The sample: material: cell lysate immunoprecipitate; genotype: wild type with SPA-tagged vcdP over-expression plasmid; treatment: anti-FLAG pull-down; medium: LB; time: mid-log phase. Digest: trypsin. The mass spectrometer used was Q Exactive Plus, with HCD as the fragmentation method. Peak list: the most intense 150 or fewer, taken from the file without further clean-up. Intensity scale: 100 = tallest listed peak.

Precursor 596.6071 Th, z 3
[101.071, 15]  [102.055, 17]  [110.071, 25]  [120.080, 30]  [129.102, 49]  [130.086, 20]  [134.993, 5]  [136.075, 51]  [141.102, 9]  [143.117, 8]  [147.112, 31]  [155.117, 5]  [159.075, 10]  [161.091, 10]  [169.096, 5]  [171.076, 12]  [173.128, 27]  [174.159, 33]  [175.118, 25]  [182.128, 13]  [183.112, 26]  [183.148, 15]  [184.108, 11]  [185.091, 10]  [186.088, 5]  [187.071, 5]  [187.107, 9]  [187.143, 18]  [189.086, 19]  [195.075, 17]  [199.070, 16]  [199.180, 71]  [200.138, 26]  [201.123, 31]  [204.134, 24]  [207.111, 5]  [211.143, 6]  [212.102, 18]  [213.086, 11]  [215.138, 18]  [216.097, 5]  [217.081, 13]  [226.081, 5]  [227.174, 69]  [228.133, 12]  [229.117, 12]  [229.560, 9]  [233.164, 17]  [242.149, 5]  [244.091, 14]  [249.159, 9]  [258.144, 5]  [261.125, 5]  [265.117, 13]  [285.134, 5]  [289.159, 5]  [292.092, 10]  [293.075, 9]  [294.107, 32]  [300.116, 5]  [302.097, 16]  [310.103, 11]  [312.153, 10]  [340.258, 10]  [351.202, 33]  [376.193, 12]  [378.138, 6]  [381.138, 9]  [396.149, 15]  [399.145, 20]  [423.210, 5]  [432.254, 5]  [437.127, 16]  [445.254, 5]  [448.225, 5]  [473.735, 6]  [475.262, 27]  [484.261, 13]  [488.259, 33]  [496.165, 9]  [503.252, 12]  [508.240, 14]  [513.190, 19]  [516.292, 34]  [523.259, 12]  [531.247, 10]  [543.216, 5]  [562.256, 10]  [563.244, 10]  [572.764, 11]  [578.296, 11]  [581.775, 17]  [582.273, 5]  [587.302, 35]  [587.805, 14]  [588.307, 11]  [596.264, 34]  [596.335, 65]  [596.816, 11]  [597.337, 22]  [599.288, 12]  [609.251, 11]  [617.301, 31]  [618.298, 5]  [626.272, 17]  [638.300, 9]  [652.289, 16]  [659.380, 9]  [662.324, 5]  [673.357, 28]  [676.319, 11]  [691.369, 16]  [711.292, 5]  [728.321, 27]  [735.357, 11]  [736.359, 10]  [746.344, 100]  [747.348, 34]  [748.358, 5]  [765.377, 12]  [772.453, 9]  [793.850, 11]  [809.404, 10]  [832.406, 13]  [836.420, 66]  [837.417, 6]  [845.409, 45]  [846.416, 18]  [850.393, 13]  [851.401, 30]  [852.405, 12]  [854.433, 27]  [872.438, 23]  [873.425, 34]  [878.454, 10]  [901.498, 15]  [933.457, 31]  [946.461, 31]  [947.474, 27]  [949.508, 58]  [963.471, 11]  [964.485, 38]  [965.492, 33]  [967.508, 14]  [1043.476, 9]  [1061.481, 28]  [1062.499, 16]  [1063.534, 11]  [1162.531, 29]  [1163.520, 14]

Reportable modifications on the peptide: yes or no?
None.

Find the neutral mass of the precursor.
From (m/z − 1.00728) × 3 we get 1786.799 Da.

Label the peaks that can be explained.
147.11 y1 +K
204.13 y2 +G
351.20 y3 +F
488.26 y4 +H
617.30 y5 +E
746.34 y6 +E
845.41 y7 +V
423.21 y7 2+
946.46 y8 +T
473.74 y8 2+
1061.48 y9 +D
531.25 y9 2+
1162.53 y10 +T
581.78 y10 2+
212.10 b2 +NP
513.19 b5 +DAD
626.27 b6 +I
129.10 y1-H2O
130.09 y1-NH3
187.11 y2-NH3
599.29 y5-H2O
1043.48 y9-H2O
572.76 y10-H2O 2+
195.08 b2-NH3
310.10 b3-NH3
381.14 b4-NH3
496.17 b5-NH3
609.25 b6-NH3
184.11 a2
302.10 internal DAD
378.14 internal EEH-H2O
396.15 internal EEH
543.22 internal EEHF
102.06 Imm-E
110.07 Imm-H
120.08 Imm-F
582.27 y10 2+ isotope
618.30 y5 isotope
747.35 y6 isotope
748.36 y6 2nd isotope
846.42 y7 isotope

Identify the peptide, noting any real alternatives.
NPDADITDTVEEHFGK
Match confidence: 99%

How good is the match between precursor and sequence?
Since the calculated m/z is 596.6076, the error works out to -0.8 ppm.

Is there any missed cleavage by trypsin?
None were missed.

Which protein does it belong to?
Serine transporter (VC_1301, Q9KSF5), residues 79 to 94.